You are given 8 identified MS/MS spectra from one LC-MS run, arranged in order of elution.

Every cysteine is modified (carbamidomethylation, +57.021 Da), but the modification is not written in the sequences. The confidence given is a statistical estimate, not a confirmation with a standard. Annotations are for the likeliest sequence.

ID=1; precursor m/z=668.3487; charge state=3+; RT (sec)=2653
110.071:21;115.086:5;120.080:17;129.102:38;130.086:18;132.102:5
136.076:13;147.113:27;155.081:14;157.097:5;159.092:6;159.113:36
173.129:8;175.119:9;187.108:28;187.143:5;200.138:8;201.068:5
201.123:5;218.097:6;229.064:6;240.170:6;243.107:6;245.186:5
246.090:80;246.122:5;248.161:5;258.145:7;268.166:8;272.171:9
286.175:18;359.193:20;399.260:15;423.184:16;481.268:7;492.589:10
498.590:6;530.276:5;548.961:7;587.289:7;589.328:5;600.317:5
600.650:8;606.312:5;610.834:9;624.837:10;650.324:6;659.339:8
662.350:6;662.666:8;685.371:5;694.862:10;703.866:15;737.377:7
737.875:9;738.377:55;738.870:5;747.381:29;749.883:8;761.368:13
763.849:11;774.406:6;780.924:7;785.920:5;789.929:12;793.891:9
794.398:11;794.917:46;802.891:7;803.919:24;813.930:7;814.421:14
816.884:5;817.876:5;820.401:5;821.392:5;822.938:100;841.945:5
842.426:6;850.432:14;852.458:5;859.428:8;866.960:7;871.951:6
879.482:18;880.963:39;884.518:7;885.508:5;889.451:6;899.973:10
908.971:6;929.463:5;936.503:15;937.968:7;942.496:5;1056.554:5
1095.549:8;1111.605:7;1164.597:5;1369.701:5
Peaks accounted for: F immonium 120.08 | y1-H2O 129.10 | y1-NH3 130.09 | y1 147.11 | a2 218.10 | b2-NH3 229.06 | internal GNA 243.11 | b2 246.09 | y2-H2O 258.15 | y15+++ 548.96 | precursor-H2O+++ 662.35 | y7 761.37 | y14++ 774.41 | y15-H2O++ 813.93 | y15-NH3++ 814.42 | y15++ 822.94 | y16++ 879.48 | y17++ 936.50 | y9-H2O 942.50
Suggested sequence: MNIPFRIGNAKGDEALEK
Probability correct: 0.90
Competing matches: none
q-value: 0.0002 | Organism: Mus musculus

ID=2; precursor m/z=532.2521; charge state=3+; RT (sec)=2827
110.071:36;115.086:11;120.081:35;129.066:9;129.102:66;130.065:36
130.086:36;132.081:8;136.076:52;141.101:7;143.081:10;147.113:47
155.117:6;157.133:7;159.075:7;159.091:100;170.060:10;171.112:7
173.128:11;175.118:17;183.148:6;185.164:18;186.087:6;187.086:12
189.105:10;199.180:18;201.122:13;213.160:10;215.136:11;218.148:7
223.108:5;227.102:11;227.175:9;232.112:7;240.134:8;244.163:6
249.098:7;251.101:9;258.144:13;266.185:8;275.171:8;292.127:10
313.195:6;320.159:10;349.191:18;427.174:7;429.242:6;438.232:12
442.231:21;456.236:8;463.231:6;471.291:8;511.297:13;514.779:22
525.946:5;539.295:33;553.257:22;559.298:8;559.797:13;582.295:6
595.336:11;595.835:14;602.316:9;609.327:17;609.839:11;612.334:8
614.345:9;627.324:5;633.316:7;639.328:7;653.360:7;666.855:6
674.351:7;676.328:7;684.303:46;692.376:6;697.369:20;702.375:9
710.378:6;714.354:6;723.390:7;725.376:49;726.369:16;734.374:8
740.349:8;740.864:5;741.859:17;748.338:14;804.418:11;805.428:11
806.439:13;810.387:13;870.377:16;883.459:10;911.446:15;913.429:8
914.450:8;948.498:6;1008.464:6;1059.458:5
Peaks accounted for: a2 129.10 | y1-NH3 130.09 | Y immonium 136.08 | y1 147.11 | W immonium 159.09 | y2-NH3 258.14 | y2 275.17 | b3 313.20 | y6-NH3++ 427.17 | y3 438.23 | b7++ 456.24 | a5 511.30 | b5 539.30 | y4 553.26 | y5 684.30 | b6 725.38 | y11++ 748.34 | y6 870.38 | a7 883.46 | b7 911.45
Suggested sequence: VGRPEWWMDYQK
Probability correct: 0.99
Competing matches: none
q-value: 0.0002

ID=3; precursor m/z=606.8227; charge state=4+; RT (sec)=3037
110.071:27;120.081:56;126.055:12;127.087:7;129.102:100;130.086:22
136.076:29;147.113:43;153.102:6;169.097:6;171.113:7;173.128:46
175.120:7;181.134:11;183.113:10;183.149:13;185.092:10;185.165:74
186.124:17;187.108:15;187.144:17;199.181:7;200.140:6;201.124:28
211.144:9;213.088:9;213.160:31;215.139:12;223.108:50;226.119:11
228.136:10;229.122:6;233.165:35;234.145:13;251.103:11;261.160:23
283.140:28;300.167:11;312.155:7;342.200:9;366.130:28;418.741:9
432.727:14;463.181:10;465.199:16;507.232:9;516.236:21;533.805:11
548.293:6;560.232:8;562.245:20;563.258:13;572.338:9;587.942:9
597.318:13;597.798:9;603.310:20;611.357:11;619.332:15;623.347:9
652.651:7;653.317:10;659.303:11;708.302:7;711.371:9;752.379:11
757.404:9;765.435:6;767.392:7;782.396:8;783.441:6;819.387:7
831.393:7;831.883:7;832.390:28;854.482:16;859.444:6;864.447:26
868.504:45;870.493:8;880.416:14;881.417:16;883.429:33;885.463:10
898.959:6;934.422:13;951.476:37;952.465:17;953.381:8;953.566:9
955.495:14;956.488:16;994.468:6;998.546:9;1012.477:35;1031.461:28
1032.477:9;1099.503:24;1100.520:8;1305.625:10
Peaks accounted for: b2-NH3++ 127.09 | y1-H2O 129.10 | y1-NH3 130.09 | y1 147.11 | y2-H2O 200.14 | y2-NH3 201.12 | b9-H2O++ 418.74 | y10-H2O++ 507.23 | y10++ 516.24 | y6 603.31 | b6 611.36 | b8-H2O 765.44 | b8 783.44 | y8 819.39 | b9 854.48 | y18-NH3++ 898.96 | y9 934.42 | b10 953.57 | y10 1031.46
Suggested sequence: RLVGQGATAVLLDVPDSEGEAQAK
Probability correct: 0.90
Competing matches: none
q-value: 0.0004 | Organism: Mus musculus

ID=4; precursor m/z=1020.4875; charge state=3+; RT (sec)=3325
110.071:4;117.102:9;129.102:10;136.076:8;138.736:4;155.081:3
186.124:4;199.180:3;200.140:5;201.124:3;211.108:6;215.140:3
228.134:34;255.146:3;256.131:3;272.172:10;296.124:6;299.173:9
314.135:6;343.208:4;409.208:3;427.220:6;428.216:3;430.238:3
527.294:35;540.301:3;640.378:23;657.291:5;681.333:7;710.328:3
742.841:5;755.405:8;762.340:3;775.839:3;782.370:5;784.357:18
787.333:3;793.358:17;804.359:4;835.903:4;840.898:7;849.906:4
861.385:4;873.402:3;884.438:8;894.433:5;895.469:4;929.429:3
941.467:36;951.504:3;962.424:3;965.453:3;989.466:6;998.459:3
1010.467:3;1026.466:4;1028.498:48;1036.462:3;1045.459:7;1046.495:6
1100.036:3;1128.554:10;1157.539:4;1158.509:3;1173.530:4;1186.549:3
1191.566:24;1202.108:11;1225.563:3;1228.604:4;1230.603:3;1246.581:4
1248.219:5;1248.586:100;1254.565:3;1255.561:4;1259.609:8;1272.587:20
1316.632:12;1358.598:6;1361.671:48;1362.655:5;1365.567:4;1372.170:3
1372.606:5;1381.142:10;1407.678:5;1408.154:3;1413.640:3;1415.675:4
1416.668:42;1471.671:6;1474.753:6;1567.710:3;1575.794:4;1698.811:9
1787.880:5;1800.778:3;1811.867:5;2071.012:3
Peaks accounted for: Y immonium 136.08 | internal GP 155.08 | internal GK 186.12 | a2 200.14 | b2-NH3 211.11 | internal TI 215.14 | b2 228.13 | y2-NH3 255.15 | internal PSA 256.13 | y2 272.17 | internal PDT-H2O 296.12 | b3 299.17 | internal PDT 314.14 | y3 343.21 | internal PDTI 427.22 | b4 428.22 | y4 430.24 | y5 527.29 | internal PDTII 540.30 | y6 640.38 | b6 657.29 | y13++ 681.33 | b14++ 742.84 | y7 755.41 | b15-H2O++ 784.36 | b7-NH3 787.33 | b15++ 793.36 | b7 804.36 | b16-H2O++ 840.90 | b16++ 849.91 | b8 861.39 | y8 884.44 | y17++ 894.43 | y9 941.47 | b9 989.47 | y10 1028.50 | b10 1046.50 | y21++ 1100.04 | y22++ 1128.55 | y11-H2O 1173.53 | y11 1191.57 | y23++ 1202.11 | y12 1248.59 | b12-H2O 1254.57 | b12-NH3 1255.56 | y24++ 1259.61 | b12 1272.59 | y25++ 1316.63 | y13 1361.67 | y26-H2O++ 1372.17 | y26++ 1381.14 | y27-H2O++ 1407.68 | y27-NH3++ 1408.15 | y27++ 1416.67 | y28-H2O++ 1471.67 | y14 1474.75 | b15-H2O 1567.71 | y15 1575.79 | b16 1698.81 | y17 1787.88 | b17 1811.87 | y20 2071.01
Suggested sequence: VQAENDFGKGPEPDTIIGYSGEDLPSAPR
Probability correct: 0.99
Competing matches: none
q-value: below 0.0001 | Organism: Mus musculus

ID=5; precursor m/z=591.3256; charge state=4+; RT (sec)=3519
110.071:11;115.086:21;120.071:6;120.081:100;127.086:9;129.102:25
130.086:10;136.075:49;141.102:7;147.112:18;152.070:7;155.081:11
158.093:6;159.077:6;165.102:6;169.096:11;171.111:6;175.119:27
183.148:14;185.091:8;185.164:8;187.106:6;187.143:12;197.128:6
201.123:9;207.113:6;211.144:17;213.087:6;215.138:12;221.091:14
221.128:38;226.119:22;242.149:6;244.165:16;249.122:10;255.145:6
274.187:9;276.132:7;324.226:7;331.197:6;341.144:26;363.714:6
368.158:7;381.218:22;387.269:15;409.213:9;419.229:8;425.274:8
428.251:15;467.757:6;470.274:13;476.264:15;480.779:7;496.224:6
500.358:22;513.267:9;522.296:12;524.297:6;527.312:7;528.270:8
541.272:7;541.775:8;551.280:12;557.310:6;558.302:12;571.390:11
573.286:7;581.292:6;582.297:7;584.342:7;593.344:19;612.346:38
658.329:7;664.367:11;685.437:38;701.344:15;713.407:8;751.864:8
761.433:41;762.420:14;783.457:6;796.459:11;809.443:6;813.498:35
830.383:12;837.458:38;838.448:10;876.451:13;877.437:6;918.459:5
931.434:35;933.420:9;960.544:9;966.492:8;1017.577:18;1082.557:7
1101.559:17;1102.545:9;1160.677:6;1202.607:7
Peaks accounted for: F immonium 120.08 | y1-NH3 158.09 | y1 175.12 | internal PLL 324.23 | internal PQD 341.14 | y7++ 381.22 | y3 409.21 | b8++ 419.23 | internal PLLT 425.27 | b9++ 467.76 | y4 522.30 | b10++ 524.30 | y10++ 551.28 | y5 593.34 | b6 612.35 | y6 664.37 | y7 761.43 | b8 837.46 | y8 876.45 | y10 1101.56 | b11 1160.68 | y11 1202.61
Suggested sequence: RPGTLSPQPLLTPQDPAALSFR
Probability correct: 0.99
Competing matches: none
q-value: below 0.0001 | Organism: Mus musculus

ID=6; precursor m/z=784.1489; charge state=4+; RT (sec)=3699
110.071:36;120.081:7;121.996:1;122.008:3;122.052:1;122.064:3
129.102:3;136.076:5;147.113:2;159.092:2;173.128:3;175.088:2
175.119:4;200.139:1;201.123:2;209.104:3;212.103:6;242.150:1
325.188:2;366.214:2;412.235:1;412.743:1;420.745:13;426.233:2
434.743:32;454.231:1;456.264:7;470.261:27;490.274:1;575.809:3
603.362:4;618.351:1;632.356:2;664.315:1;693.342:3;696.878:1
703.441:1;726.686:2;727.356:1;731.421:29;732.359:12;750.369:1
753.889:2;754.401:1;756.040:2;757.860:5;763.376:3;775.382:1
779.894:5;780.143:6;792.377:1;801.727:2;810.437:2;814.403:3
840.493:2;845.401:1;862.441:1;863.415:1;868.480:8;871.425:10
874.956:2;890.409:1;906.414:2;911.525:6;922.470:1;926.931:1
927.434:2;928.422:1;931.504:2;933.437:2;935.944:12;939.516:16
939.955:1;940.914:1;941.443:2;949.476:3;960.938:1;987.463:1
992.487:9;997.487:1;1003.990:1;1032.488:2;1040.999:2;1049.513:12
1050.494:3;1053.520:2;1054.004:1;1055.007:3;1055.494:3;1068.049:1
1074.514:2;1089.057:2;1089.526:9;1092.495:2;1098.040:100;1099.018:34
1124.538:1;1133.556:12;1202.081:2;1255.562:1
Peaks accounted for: H immonium 110.07 | Y immonium 136.08 | W immonium 159.09 | y1 175.12 | internal HA 209.10 | internal PN 212.10 | internal IQ 242.15 | internal PNL 325.19 | b6++ 366.21 | b7-NH3++ 426.23 | b7++ 434.74 | internal PNLE 454.23 | b8++ 470.26 | b4 490.27 | b10++ 575.81 | b5 603.36 | b11++ 632.36 | y10++ 693.34 | b12++ 696.88 | b6 731.42 | y17+++ 732.36 | b13++ 753.89 | y18+++ 756.04 | y11++ 757.86 | precursor-NH3++++ 779.89 | precursor-NH3++++ 13C 780.14 | y6-NH3 792.38 | y19+++ 801.73 | b14++ 810.44 | y12++ 814.40 | b7 868.48 | y13++ 871.43 | b15++ 874.96 | y7-NH3 906.41 | a8 911.53 | y14-H2O++ 926.93 | y14-NH3++ 927.43 | b16++ 931.50 | y14++ 935.94 | b8 939.52 | y15++ 992.49 | y16-NH3++ 1041.00 | y16++ 1049.51 | y17-NH3++ 1089.53 | y8-NH3 1092.50 | y17++ 1098.04 | y18-H2O++ 1124.54 | y18++ 1133.56 | y19++ 1202.08 | y9-NH3 1255.56
Suggested sequence: YRGIIQHAPNLENIELYWNSYNNRR
Probability correct: 0.99
Competing matches: none
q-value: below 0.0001 | Organism: Mus musculus

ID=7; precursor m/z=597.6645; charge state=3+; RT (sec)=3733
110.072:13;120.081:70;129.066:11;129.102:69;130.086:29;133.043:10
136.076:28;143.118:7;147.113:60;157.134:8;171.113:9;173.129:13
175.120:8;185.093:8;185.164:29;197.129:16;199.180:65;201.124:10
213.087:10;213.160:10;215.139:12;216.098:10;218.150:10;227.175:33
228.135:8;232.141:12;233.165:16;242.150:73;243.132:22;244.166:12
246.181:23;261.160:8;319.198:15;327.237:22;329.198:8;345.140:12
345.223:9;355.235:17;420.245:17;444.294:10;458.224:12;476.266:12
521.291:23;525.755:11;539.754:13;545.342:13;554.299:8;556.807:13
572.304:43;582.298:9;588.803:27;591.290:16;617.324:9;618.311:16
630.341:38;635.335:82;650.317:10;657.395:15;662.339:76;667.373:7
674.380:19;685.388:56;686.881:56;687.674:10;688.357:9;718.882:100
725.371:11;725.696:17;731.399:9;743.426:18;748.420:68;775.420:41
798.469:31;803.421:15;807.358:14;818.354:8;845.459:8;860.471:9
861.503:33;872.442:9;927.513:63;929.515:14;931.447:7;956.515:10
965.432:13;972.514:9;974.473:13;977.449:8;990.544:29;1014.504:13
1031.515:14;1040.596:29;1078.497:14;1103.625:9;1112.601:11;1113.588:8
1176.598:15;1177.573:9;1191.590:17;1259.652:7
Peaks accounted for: F immonium 120.08 | b2 129.07 | y1-H2O 129.10 | y1-NH3 130.09 | y1 147.11 | b3 242.15 | y2 246.18 | a4 327.24 | b4 355.24 | y10-CH4SO++ 556.81 | y10++ 588.80 | y11-CH4SO++ 630.34 | y11++ 662.34 | y12-CH4SO++ 686.88 | y12++ 718.88 | y13-CH4SO++ 743.43 | y13++ 775.42 | y15++ 860.47 | y10-CH4SO 1112.60 | y10 1176.60
Suggested sequence: AGLILFGNDDRM[Oxidation]LLVK
Probability correct: 0.99
Competing matches: none
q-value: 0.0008 | Organism: Mus musculus

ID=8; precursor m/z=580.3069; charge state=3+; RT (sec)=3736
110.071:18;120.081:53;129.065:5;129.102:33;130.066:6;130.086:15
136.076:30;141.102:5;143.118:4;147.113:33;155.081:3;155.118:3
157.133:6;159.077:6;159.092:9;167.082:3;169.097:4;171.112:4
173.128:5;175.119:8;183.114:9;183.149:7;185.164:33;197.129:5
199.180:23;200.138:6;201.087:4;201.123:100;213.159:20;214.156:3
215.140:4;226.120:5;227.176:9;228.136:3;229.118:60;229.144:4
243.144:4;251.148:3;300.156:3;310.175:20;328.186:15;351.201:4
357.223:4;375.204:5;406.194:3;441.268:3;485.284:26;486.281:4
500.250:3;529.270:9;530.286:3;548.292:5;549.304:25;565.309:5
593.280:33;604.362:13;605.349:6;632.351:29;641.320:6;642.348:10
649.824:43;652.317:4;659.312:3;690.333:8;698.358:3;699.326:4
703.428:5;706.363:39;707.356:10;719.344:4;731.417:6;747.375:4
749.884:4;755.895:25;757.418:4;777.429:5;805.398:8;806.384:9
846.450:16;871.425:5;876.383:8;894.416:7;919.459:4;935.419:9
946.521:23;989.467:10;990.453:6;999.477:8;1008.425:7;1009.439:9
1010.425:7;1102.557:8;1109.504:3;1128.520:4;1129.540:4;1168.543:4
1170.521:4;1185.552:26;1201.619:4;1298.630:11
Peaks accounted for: F immonium 120.08 | y1-H2O 129.10 | y1-NH3 130.09 | Y immonium 136.08 | internal LG-CO 143.12 | y1 147.11 | internal LG 171.11 | internal LV-CO 185.16 | internal LL-CO 199.18 | a2 201.12 | internal LV 213.16 | internal LL 227.18 | b2 229.12 | internal LGE 300.16 | y2 310.18 | b3 328.19 | b4 441.27 | y7++ 500.25 | y9++ 593.28 | y10++ 649.82 | y11++ 706.36 | y12-NH3++ 747.38 | y12++ 755.90 | y6 871.43 | y7 999.48 | y8 1128.52 | y9 1185.55 | y10 1298.63
Suggested sequence: DLVLLGEQFREEYK
Probability correct: 0.99
Competing matches: none
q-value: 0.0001

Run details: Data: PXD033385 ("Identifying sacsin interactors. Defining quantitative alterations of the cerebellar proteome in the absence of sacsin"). Organisms in this study: Homo sapiens and Mus musculus. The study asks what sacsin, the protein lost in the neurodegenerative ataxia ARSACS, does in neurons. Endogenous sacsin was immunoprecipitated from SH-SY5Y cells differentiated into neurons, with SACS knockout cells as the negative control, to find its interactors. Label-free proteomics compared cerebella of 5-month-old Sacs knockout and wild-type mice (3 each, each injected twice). Recorded for this sample: strain: C57BL/6; material: cerebellum; genotype: Sacs knockout; extract: whole tissue lysate (8 M urea); method: Orbitrap Exploris 480. The sample was digested using trypsin. The fragmentation method was HCD.